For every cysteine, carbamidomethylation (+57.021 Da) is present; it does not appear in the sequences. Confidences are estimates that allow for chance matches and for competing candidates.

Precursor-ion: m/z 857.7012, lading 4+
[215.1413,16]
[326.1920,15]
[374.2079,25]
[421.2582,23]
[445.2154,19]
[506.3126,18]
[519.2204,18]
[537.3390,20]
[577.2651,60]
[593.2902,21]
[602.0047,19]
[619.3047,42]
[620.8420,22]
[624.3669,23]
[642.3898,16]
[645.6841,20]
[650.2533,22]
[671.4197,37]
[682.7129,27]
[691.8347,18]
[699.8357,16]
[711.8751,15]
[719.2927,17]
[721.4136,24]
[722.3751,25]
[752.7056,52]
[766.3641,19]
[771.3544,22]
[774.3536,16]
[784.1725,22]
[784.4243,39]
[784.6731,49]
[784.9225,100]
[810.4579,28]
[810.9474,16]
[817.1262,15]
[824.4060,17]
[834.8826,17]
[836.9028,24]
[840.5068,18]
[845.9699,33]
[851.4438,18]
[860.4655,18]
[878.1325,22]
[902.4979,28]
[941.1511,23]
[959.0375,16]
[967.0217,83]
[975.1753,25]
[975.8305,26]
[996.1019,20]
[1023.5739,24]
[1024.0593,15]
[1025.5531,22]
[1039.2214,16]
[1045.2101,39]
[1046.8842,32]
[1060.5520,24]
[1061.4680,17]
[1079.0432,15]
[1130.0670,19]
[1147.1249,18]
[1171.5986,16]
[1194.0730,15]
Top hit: FFPLFEEASSNLIELASNLHEAVNLPLKER
Chance of being right: 90%
Elemental formula: C157H243N39O47
Calculated mass: 3426.7824 Da
Error: -1.9 ppm
Bonds covered: 8 of 29
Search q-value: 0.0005
From protein: Phosphate transport regulator related to PhoU (BB050_00069, A0A1G5DR99)
Residues: 17-46
Observed mass: 3426.776 Da
Peak identities: 602.0047 [y16+++], 642.3898 [y5], 682.7129 [y18+++], 810.4579 [y14++], 845.9699 [y15++], 902.4979 [y16++], 967.0217 [y17++], 975.1753 [y26+++], 1023.5739 [y18++], 1045.2101 [y28+++]

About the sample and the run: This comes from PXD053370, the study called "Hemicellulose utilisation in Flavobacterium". Sampled organism(s): Flavobacterium sp. F52. Sample details: material: whole cells; medium: minimal A medium with glucose. Proteolysis was carried out with trypsin. Instrument used: Orbitrap Fusion.